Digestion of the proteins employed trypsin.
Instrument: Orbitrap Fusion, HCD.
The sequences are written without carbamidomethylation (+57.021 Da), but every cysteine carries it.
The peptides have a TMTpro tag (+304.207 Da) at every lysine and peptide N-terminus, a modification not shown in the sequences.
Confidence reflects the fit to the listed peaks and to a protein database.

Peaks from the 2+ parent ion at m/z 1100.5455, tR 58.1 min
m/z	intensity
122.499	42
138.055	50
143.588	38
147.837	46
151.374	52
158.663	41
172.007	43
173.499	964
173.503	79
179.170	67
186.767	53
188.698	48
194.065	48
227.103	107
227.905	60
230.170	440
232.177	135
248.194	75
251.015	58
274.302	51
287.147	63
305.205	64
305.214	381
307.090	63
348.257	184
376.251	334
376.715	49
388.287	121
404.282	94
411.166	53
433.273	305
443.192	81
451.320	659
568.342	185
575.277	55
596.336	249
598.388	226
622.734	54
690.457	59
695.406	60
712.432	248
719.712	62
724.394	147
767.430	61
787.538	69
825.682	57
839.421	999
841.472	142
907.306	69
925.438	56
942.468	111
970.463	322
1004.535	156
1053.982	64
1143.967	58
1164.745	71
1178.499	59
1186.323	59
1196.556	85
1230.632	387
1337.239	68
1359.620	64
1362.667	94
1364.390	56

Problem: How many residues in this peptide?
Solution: It has 13 residues.

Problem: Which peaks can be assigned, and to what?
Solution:
839.42	b5
451.32	y1
1230.63	y7
305.21	cleaved tag
376.25	b1
970.46	b6
433.27	b2
596.34	b3
712.43	y3
598.39	y2
568.34	a3
348.26	a1
1004.54	y5
724.39	b4
841.47	y4
942.47	a6
227.10	PE internal
1196.56	b8
1359.62	b9
695.41	y3-NH3

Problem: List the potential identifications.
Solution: AGYQDMPEYENFK, high

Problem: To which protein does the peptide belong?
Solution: Protein transport protein SEC23 (Sec23b, A0A8I5ZKS5), residues 672 to 684.